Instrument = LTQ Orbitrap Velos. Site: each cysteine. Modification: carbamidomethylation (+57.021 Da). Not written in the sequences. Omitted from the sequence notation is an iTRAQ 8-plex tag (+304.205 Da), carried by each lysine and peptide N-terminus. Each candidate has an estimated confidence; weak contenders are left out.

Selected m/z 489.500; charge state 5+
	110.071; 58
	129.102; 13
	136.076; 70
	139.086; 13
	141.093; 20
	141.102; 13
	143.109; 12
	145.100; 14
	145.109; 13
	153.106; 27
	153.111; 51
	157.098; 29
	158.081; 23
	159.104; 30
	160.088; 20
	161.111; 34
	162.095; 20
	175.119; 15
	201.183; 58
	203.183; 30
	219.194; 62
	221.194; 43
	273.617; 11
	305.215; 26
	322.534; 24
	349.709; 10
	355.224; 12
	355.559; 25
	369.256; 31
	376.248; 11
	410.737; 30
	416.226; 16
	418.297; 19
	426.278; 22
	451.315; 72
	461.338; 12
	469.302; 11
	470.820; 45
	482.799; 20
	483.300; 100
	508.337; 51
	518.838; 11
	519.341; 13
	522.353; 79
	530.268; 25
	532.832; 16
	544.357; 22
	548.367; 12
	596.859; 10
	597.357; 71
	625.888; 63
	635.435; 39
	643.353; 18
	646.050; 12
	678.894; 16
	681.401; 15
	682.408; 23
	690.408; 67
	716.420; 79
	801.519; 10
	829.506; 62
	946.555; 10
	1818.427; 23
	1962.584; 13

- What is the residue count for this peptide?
  The peptide has 10 residues.

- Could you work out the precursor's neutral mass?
  2442.464 Da, calculated as (m/z − 1.00728) × 5.

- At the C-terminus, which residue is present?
  Lysine (K)

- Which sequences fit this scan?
  1) KNNVEYFKGK (0.99)

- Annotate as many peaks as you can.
  y1 = 451.315 | y2 = 508.337 | y3 2+ = 470.820 | y4 2+ = 544.357 | y5 2+ = 625.888 | y6 2+ = 690.408 | b1 2+ = 369.256 | b2 2+ = 426.278 | b3 2+ = 483.300 | b4 2+ = 532.832 | b5 2+ = 597.357 | b6 2+ = 678.894 | b8 3+ = 646.050 | y6-H2O 2+ = 681.401 | Imm-Y = 136.076 | cleaved tag = 305.215

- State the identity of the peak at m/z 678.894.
  m/z 678.894 is due to b6 2+, that is, the first 6 residues (KNNVEY), charge 2+.

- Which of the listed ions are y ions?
  y1, y2, y3, y4, y5 and y6.